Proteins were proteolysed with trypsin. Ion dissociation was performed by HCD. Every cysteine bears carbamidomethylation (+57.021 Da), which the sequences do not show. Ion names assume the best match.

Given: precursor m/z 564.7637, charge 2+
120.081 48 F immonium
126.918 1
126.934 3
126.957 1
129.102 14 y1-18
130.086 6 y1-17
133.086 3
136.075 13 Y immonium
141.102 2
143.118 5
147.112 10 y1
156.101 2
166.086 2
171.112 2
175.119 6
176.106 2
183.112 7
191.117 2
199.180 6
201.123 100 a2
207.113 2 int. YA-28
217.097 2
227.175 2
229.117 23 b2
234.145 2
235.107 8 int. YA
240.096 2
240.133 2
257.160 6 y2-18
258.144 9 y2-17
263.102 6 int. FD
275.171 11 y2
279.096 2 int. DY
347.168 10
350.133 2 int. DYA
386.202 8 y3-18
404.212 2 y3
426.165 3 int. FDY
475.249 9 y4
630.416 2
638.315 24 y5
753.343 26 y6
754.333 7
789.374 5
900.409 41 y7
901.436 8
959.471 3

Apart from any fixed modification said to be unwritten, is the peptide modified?
No, nothing to report.

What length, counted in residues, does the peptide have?
It contains 9 residues.

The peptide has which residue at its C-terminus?
Lysine [K].

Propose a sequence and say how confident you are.
DLFDYAEQK (prob. 99%)

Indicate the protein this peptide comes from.
Argininosuccinate synthase (ass1, A0A2B4S7F2), residues 160 to 168.

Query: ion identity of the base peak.
Ion: a2. m/z: 201.123. Corresponds to the first 2 residues (DL), charge 1+, minus CO.